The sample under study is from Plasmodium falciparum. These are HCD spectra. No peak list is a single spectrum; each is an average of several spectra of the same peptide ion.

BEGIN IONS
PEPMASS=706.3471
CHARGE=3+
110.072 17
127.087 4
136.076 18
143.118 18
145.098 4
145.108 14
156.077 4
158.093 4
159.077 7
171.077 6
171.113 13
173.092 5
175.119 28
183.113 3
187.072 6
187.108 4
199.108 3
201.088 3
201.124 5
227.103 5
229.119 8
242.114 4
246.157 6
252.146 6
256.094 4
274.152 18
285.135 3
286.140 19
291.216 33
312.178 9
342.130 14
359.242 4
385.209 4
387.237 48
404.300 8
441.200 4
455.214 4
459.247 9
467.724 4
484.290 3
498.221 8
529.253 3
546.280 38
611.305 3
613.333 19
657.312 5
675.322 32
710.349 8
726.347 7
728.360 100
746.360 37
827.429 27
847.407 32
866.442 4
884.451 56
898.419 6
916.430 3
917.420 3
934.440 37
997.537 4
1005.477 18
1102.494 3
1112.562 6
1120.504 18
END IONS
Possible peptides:
  (itraq4)-ELPEDVGLDASTAESFHR - 99%
Modifications: an iTRAQ 4-plex tag on the N-terminus | Monoisotopic mass: 2116.0195 Da | Cleavages seen: 17 of 17 | Residues whose order the peaks leave open: none
Peak assignments: 728.360 = b5, 884.451 = b7, 387.237 = b2, 546.280 = y4, 934.440 = y8, 746.360 = y6, 847.407 = y7, 675.322 = y5, 175.119 = y1, 827.429 = b6, 613.333 = b4, 286.140 = int. GLD, 1005.477 = y9, 1120.504 = y10, 274.152 = b1, 143.118 = int. GL-CO, 110.072 = immonium H, 342.130 = int. PED, 145.108 = tag ion, 171.113 = int. GL, 312.178 = y2, 459.247 = y3, 229.119 = int. LD, 710.349 = b5-H2O, 498.221 = int. PEDVG, 159.077 = int. AS, 246.157 = a1, 1112.562 = b9, 187.072 = int. DA, 227.103 = int. PE, 173.092 = int. TA, 657.312 = y5-H2O, 201.124 = int. LD-CO, 385.209 = int. DVGL, 158.093 = y1-NH3, 997.537 = b8, 441.200 = int. PEDV, 455.214 = int. LPED, 866.442 = b7-H2O, 467.724 = y8(2+), 359.242 = a2, 145.098 = int. TA-CO, 201.088 = int. AE, 1102.494 = y10-H2O, 916.430 = y8-H2O, 529.253 = y4-NH3, 199.108 = int. PE-CO, 917.420 = y8-NH3, 611.305 = int. PEDVGL, 285.135 = int. FH, 484.290 = b3